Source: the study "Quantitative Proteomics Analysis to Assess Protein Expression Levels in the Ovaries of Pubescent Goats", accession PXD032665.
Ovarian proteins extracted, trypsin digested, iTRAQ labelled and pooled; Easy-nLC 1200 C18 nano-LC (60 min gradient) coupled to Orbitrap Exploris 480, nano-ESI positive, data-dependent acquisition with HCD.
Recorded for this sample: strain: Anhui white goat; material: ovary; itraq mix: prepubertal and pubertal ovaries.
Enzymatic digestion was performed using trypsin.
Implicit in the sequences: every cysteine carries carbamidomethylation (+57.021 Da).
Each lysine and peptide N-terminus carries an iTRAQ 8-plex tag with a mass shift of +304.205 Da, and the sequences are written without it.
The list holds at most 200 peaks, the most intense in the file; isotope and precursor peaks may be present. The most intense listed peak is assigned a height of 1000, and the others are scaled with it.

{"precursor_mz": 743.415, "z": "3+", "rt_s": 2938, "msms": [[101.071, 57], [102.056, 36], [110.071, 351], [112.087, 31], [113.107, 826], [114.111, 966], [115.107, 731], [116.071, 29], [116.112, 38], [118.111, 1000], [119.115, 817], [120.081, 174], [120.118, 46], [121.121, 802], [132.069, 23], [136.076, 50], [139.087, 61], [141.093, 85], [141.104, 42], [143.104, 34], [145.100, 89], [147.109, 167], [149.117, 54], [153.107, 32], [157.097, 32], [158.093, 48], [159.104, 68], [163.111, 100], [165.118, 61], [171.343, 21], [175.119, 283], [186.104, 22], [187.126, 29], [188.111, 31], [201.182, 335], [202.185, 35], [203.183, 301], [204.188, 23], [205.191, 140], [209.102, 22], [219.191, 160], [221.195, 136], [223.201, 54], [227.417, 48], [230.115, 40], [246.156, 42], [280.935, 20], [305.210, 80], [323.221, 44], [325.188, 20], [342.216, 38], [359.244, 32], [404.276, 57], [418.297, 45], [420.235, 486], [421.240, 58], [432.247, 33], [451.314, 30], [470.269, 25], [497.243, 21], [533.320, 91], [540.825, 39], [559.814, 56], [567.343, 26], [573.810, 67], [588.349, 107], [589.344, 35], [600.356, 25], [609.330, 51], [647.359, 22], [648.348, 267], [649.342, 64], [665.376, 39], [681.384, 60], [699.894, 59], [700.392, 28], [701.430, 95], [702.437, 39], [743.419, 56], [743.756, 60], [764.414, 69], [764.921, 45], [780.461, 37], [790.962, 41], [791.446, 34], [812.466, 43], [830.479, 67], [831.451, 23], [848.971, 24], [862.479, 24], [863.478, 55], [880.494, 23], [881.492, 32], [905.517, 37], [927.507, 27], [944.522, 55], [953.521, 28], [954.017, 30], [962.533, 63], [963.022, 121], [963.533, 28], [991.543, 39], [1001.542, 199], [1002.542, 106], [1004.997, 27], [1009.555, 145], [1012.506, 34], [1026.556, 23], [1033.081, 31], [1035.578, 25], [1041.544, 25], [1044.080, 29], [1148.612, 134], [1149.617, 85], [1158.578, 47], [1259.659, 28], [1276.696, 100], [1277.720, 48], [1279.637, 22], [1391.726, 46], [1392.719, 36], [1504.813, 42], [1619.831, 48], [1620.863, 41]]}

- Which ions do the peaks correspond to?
  175.119: y1, 246.156: y2, 359.244: y3, 588.349: y5, 701.430: y6, 830.479: y7, 944.522: y8, 1001.542: y9, 1148.612: y10, 790.962: y11++, 420.235: b1, 533.320: b2, 648.348: b3, 540.825: b4++, 699.894: b7++, 764.414: b8++, 158.093: y1-NH3, 342.216: y3-NH3, 470.269: y4-NH3, 812.466: y7-H2O, 927.507: y8-NH3, 862.479: b10-H2O++, 743.419: precursor+++, 101.071: imm(Q), 102.056: imm(E), 112.087: imm(R-NH3), 113.107: reporter ion, 114.111: reporter ion, 115.107: reporter ion, 116.112: reporter ion, 118.111: reporter ion, 119.115: reporter ion, 120.118: reporter ion, 121.121: reporter ion, 421.240: b1 isotope, 700.392: b7++ isotope, 702.437: y6 isotope, 743.756: precursor+++ isotope, 764.921: b8++ isotope, 1002.542: y9 isotope, 1149.617: y10 isotope

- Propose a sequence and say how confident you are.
  DIDKFGNEITQLAR, 99%

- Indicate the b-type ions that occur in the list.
  b1, b2, b3, b4, b7 and b8.